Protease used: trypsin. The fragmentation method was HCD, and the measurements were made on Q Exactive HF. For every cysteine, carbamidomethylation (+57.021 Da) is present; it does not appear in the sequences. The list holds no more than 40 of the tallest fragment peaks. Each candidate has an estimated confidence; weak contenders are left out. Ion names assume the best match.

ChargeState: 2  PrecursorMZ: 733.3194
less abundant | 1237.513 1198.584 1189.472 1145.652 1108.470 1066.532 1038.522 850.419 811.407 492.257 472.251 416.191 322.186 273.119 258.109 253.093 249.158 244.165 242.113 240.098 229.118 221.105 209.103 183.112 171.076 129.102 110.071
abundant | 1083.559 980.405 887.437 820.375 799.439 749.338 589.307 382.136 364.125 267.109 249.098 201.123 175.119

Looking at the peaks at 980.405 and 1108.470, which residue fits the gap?
It works out to 128.065, which fits glutamine (Q) (residue mass 128.059).

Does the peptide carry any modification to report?
No, nothing to report.

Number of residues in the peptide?
12 residues long.

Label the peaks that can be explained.
175.119 [y1 +R], 492.257 [y4 +PGY], 589.307 [y5 +P], 749.338 [y6 +C], 820.375 [y7 +A], 980.405 [y8 +C], 1108.470 [y9 +Q], 1237.513 [y10 +E], 229.118 [b2 +EV], 201.123 [a2]

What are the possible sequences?
- EVEQCACPPGYR (90%)

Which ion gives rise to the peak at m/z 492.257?
Ion y4 is the peak at m/z 492.257: the last 4 residues (PGYR), charge 1+.

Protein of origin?
Basement membrane-specific heparan sulfate proteoglycan core protein (HSPG2, A0AAA9TDR0), residues 1123 to 1134.

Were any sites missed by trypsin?
No missed cleavages.